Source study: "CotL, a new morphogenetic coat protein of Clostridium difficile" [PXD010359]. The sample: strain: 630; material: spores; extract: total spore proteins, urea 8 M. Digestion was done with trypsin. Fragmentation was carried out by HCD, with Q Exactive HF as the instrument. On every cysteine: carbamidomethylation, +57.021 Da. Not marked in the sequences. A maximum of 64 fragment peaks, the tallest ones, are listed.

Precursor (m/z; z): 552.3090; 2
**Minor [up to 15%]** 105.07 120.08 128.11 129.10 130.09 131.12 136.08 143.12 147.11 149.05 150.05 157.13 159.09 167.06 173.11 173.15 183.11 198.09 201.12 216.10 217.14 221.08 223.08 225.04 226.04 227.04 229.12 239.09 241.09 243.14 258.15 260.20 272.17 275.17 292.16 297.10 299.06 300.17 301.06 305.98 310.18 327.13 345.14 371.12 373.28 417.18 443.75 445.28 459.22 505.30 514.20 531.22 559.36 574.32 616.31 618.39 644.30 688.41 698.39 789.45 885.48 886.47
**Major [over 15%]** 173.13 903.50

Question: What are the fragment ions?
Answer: 173.13 a2+, 903.50 y7+, 129.10 y1-H2O+, 201.12 b2+, 147.11 y1+, 216.10 internal NT, 531.22 internal NTEW, 345.14 internal NTE, 789.45 y6+, 130.09 y1-NH3+, 559.36 y4+, 260.20 y2+, 373.28 y3+, 886.47 y7-NH3+, 417.18 internal TEW, 159.09 immonium W, 885.48 y7-H2O+, 300.17 internal WI, 183.11 b2-H2O+, 327.13 internal NTE-H2O, 198.09 internal NT-H2O, 272.17 internal WI-CO

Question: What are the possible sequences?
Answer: SINTEWILK (prob. 0.99)